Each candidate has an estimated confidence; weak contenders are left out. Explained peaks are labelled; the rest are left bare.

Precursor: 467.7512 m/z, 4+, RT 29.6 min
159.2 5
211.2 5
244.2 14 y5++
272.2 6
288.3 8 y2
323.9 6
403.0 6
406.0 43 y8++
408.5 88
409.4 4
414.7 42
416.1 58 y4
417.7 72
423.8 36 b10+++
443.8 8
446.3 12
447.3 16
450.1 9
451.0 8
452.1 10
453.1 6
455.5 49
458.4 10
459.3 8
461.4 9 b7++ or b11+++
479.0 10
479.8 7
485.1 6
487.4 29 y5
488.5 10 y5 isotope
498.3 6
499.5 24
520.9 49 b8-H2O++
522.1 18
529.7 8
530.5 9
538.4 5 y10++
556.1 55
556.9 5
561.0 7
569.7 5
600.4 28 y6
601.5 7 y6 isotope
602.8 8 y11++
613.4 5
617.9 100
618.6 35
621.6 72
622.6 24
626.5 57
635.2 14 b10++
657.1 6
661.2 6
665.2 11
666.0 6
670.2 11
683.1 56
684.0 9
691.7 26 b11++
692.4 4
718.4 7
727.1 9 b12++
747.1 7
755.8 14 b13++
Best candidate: QMKFEEQHPLLAGALR
How sure: 0.99
Precursor error: -0.9 ppm
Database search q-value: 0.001
From protein: Uncharacterized protein (TB927.1.1200, Q4GZ99)
Residues the ladder does not order: Q1-E5, Q7-H8, P9-L10, L15-R16

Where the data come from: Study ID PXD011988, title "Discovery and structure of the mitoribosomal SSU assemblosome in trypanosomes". Organism: Trypanosoma brucei brucei TREU927. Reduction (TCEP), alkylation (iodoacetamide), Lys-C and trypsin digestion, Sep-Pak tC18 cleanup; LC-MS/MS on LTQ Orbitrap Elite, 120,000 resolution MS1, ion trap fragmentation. Experimental condition: strain: TREU927; material: affinity-purified mitoribosomal small subunit assembly intermediate. Proteolytic enzyme: trypsin. Instrument for these spectra: LTQ Orbitrap Elite. Fragment m/z values are accurate only to about 0.5.